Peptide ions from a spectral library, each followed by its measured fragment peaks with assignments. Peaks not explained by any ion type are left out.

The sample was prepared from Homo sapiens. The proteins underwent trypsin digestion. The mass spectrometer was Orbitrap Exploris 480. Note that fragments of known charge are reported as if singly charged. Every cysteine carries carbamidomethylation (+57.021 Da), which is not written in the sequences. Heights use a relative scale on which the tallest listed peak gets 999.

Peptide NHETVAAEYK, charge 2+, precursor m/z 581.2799
110.072 154 imm. H
129.102 165 y1-H2O
130.086 69 y1-NH3
136.076 103 imm. Y
147.113 170 y1
235.082 138 b2-NH3
252.110 244 b2
272.124 27 internal AAE
292.163 36 y2-H2O
310.177 239 y2
381.153 57 b3
439.219 32 y3
482.200 31 b4
510.258 29 y4
572.273 69 p-H2O 2+
652.304 30 b6
723.333 24 b7
781.413 170 y7
852.388 121 b8
910.449 368 y8
1047.510 210 y9
1161.550 999 p
Reliability: firm, 99%

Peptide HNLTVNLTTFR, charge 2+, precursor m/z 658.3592
110.071 446 imm. H
120.081 11 imm. F
175.119 31 y1
200.139 25 internal NL-CO
224.114 21 a2
228.134 18 internal NL
235.082 40 b2-NH3
252.109 255 b2
347.181 84 b3-H2O
365.194 58 b3
423.231 13 y3
448.233 23 b4-H2O
466.242 16 b4
524.283 26 y4
547.294 12 b5-H2O
565.309 10 b5
637.367 26 y5
649.356 59 p-H2O 2+
679.355 13 b6
751.410 100 y6
850.477 111 y7
951.526 284 y8
1046.592 16 y9-H2O
1064.609 377 y9
1161.625 34 y10-NH3
1178.652 420 y10
1315.712 999 p
Reliability: firm, 99%